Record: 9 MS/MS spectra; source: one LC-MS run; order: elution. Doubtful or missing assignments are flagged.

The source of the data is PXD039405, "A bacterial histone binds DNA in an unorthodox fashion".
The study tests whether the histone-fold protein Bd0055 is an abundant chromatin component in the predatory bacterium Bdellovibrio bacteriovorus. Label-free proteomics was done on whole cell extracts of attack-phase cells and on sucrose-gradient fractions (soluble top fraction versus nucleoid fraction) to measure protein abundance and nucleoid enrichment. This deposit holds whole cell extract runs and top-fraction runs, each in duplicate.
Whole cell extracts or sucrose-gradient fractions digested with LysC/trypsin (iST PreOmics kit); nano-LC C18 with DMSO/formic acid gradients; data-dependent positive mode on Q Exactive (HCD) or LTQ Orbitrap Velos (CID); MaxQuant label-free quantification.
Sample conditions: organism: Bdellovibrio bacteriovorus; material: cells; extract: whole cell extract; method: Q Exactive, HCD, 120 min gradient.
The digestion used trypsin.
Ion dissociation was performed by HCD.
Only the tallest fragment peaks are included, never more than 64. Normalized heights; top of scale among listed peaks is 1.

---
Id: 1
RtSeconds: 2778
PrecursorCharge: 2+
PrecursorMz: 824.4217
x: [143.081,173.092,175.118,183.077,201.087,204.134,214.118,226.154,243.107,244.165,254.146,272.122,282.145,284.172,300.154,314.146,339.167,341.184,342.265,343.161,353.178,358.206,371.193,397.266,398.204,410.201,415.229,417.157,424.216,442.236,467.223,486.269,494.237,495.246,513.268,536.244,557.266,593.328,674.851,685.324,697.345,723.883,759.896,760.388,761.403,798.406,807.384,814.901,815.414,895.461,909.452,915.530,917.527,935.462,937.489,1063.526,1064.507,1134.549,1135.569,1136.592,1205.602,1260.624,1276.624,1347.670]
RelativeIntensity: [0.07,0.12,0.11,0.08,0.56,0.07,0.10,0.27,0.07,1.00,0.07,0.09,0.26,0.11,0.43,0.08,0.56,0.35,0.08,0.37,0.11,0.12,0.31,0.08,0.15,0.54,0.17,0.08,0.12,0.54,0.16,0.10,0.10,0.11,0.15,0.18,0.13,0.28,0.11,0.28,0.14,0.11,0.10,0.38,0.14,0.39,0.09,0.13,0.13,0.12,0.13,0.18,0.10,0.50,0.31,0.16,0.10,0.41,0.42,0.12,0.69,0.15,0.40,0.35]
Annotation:
y2: 204.13
y5: 557.27
y6: 685.32
y7: 798.41
y8: 935.46
y9: 1063.53
y10: 1134.55
y12: 1276.62
y13: 1347.67
y14++: 723.88
b2: 201.09
b3: 300.15
b4: 371.19
b5: 442.24
b6: 513.27
b12: 1205.60
b2-H2O: 183.08
b3-H2O: 282.15
b4-H2O: 353.18
b5-H2O: 424.22
a2: 173.09
precursor-H2O++: 814.90
precursor-NH3++: 815.41
internal-AA: 143.08
internal-AAA: 214.12
internal-HIQD: 494.24
Putative peptide: EAVAAAAQHIQDTHGK via the M+1 peak
ID confidence: 99%

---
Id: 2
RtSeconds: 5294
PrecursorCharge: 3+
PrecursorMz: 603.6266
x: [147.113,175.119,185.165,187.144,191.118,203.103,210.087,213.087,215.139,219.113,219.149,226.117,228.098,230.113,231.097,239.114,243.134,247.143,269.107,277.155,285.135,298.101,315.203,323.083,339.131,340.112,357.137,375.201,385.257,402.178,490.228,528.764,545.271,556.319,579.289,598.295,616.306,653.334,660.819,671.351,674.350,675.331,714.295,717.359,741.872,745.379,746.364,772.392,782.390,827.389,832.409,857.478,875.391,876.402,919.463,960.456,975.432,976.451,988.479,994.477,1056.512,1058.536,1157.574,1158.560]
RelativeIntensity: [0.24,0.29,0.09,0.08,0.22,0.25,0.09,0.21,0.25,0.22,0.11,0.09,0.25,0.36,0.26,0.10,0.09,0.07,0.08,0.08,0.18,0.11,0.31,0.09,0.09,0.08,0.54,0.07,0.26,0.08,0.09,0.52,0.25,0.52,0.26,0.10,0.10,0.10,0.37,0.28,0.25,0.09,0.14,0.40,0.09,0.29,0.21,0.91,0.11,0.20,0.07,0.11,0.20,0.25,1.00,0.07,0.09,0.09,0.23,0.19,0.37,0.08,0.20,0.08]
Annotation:
y1: 175.12
y3: 385.26
y5: 556.32
y6: 671.35
y7: 772.39
y8: 919.46
y9: 1056.51
y9++: 528.76
y10: 1157.57
y10++: 579.29
y11++: 660.82
y12++: 717.36
y14++: 832.41
y6-H2O: 653.33
b3-H2O: 228.10
b4-H2O: 357.14
internal-TE-CO: 203.10
internal-TE-H2O: 213.09
internal-EI-CO: 215.14
internal-TE: 231.10
internal-TH: 239.11
internal-EI: 243.13
internal-IY: 277.16
internal-HF: 285.14
internal-YTH: 402.18
Putative peptide: GSTEIYTHFTDGNPIR via the M+1 peak
ID confidence: 99%

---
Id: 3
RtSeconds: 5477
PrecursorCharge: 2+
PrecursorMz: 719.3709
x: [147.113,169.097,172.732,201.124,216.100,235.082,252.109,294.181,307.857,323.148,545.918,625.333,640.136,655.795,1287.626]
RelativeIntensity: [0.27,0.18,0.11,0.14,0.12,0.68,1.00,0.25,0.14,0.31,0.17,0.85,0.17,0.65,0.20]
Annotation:
y1: 147.11
y2: 294.18
y5: 625.33
b2: 252.11
b3: 323.15
b2-NH3: 235.08
internal-PA: 169.10
Putative peptide: NHAYLNVPAYFK via the M+1 peak
ID confidence: 90%

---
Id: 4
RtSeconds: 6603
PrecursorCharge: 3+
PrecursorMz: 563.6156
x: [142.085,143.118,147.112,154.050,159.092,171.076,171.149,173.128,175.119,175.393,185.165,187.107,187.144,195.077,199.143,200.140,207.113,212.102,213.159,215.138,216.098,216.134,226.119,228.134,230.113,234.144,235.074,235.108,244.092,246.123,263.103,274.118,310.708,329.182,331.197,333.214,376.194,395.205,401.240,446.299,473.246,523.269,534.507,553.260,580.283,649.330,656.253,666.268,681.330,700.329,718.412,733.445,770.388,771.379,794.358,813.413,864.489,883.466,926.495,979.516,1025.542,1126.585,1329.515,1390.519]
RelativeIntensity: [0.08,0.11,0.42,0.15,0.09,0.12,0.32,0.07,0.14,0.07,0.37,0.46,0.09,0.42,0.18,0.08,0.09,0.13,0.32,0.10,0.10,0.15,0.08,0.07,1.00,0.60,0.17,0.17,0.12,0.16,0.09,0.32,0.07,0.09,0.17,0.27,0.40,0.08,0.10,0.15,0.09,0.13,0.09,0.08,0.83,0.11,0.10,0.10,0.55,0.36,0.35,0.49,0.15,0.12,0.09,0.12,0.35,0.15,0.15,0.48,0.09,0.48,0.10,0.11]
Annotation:
y1: 147.11
y2: 234.14
y3: 333.21
y4: 446.30
y6: 733.45
y7: 864.49
y8: 979.52
y9: 1126.59
b2: 230.11
b3: 329.18
y2-H2O: 216.13
y4-NH3++: 215.14
b2-H2O: 212.10
internal-TK[Carboxymethyl]L: 401.24
Putative peptide: TQVSM[Oxidation]FDMTK[Carboxymethyl]LVSK
ID confidence: 40%

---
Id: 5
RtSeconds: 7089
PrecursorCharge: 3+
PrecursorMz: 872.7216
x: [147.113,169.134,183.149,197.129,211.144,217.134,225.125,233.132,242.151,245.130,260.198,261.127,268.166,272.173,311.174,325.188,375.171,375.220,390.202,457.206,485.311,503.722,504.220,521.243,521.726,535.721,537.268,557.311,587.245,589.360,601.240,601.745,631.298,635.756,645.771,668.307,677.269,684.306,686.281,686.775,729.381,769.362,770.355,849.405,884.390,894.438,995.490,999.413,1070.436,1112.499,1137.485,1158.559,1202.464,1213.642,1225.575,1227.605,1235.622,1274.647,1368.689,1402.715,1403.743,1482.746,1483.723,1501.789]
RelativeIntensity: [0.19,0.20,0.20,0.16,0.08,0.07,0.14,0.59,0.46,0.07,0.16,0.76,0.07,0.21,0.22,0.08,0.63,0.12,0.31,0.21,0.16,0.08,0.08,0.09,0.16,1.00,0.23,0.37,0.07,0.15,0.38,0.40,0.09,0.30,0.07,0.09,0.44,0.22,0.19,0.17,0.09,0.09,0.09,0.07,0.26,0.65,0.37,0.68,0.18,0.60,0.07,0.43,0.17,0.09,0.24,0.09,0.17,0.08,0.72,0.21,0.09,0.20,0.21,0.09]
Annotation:
y1: 147.11
y3: 390.20
y4: 537.27
y5: 668.31
y6: 769.36
y7: 884.39
y8: 999.41
y9: 1112.50
y10: 1225.58
b6: 631.30
b9: 1070.44
b9++: 535.72
b10++: 601.24
b10-CH4SO: 1137.49
b11-H2O++: 635.76
b12-H2O++: 686.28
internal-AGI: 242.15
b10++ iso1: 601.75
Putative peptide: DAGIHHM[Oxidation]YEMSTLIDDTMFNEK via the M+2 peak
ID confidence: 90%

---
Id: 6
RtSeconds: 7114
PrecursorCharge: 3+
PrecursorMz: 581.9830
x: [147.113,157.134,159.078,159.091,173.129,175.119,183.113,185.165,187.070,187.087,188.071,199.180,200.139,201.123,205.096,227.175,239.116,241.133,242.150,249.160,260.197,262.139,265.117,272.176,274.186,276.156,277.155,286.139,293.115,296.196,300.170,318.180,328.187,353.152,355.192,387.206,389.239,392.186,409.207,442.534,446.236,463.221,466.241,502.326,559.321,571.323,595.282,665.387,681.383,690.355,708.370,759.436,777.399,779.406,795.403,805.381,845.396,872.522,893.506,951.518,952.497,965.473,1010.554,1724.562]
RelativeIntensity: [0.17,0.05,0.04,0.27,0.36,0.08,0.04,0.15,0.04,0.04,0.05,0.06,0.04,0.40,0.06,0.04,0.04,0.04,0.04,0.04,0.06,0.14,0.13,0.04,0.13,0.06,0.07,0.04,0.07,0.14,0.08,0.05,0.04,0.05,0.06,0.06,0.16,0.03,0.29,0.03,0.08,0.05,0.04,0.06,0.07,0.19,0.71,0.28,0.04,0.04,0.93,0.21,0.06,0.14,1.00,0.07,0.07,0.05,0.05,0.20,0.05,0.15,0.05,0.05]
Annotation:
y1: 147.11
y2: 276.16
y3: 389.24
y4: 502.33
y5: 665.39
y7: 893.51
b3: 353.15
b4: 466.24
b5: 595.28
b6: 708.37
b7: 779.41
b9: 965.47
b6-H2O: 690.36
internal-ADIY: 463.22
Putative peptide: NTHLELAADIYILEK via the M+1 peak
ID confidence: 85%
Other candidates: NTHLELAADIYLLEK via the M+1 peak 15%
These differ only by I and L, which have the same mass.

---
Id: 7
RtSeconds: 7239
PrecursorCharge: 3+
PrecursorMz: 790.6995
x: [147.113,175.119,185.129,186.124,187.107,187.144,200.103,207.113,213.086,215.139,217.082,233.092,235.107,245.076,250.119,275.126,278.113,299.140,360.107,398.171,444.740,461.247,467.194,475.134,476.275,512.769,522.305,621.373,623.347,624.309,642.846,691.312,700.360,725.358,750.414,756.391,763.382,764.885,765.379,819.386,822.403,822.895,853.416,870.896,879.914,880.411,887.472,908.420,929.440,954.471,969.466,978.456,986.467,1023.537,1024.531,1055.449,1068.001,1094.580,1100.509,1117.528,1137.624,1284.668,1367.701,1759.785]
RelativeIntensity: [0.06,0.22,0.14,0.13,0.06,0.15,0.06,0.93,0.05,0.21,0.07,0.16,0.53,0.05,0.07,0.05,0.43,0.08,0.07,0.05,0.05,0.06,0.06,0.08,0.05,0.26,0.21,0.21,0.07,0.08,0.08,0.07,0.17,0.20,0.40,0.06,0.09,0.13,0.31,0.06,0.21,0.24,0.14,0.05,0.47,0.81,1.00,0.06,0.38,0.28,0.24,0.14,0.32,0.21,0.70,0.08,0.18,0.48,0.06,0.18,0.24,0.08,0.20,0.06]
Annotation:
y1: 175.12
y4: 522.31
y5: 621.37
y6: 750.41
y7: 887.47
y8: 1024.53
y8++: 512.77
y9: 1137.62
y10: 1284.67
y10++: 642.85
y11++: 700.36
y12++: 764.89
y13++: 822.40
y14++: 879.91
y15++: 929.44
y16++: 986.47
y17++: 1068.00
b2: 235.11
b3: 398.17
y14-H2O++: 870.90
a2: 207.11
internal-VS: 187.11
internal-DE-CO: 217.08
internal-DE: 245.08
internal-YN-CO: 250.12
internal-HH: 275.13
internal-YN: 278.11
internal-DDE: 360.11
internal-DDED: 475.13
y14++ iso1: 880.41
Putative peptide: AYYNVDDEDFIHHEVSLFR via the M+1 peak
ID confidence: 99%

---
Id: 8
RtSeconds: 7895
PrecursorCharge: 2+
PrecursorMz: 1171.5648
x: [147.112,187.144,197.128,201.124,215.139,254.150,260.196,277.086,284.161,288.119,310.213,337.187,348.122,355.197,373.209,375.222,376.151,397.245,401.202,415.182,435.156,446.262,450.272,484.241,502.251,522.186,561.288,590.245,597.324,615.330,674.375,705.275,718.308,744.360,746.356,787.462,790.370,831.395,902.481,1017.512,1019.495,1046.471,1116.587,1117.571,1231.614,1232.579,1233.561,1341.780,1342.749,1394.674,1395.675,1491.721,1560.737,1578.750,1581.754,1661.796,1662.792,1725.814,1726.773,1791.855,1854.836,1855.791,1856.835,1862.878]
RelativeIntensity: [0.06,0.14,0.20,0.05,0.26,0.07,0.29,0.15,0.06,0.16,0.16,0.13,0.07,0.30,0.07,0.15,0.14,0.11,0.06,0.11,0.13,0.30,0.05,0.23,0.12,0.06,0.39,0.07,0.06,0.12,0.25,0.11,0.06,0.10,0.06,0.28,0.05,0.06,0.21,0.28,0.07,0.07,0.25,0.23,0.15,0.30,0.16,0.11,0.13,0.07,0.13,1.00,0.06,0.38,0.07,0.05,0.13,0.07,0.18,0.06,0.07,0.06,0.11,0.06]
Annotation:
y1: 147.11
y2: 260.20
y3: 375.22
y4: 446.26
y5: 561.29
y6: 674.38
y7: 787.46
y8: 902.48
y9: 1017.51
y10: 1116.59
y11: 1231.61
y12: 1394.67
y13: 1491.72
y13++: 746.36
y14: 1578.75
y15: 1725.81
y16: 1854.84
b2: 215.14
b6: 615.33
y14-H2O: 1560.74
y15-CH4SO: 1661.80
b2-H2O: 197.13
b3-H2O: 310.21
b4-H2O: 397.25
b6-H2O: 597.32
b7-H2O: 744.36
b8-H2O: 831.40
a2: 187.14
internal-LS: 201.12
internal-EM[Oxidation]: 277.09
internal-SAE: 288.12
internal-AEM[Oxidation]: 348.12
internal-TLSA: 373.21
internal-PYD: 376.15
internal-LSAE: 401.20
internal-LDAD: 415.18
internal-SAEM[Oxidation]: 435.16
internal-PYDVD: 590.25
internal-PYDVDD: 705.28
y12 iso1: 1395.68
y15-CH4SO iso1: 1662.79
Putative peptide: ITLSAEM[Oxidation]SPYDVDDLLDADIK via the M+2 peak
ID confidence: 99%

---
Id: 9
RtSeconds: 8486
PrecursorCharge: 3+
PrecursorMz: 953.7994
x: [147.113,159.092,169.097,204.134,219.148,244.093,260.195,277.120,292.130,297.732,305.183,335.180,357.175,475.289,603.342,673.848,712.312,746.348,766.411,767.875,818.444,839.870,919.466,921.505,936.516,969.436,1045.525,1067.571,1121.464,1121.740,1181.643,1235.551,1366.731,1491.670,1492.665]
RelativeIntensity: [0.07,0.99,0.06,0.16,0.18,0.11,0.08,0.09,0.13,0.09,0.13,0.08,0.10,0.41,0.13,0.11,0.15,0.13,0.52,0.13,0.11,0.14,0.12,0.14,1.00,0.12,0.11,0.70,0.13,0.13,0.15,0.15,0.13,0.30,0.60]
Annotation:
y1: 147.11
y2: 204.13
y3: 305.18
y5: 475.29
y6: 603.34
y7: 766.41
y9: 936.52
y10: 1067.57
y12: 1366.73
b12: 1491.67
b12++: 746.35
a2: 219.15
internal-FE: 277.12
internal-QY: 292.13
immonium W: 159.09
b12 iso1: 1492.67
Putative peptide: FVFEPGHQYEWAWLMGLYQGLTGK via the M+2 peak
ID confidence: 80%
Other candidates: FVFEPGHQ[Deamidated]YEWAWLMGLYQGLTGK via the M+1 peak 10%
Either deamidation, or the instrument picked a heavier isotope.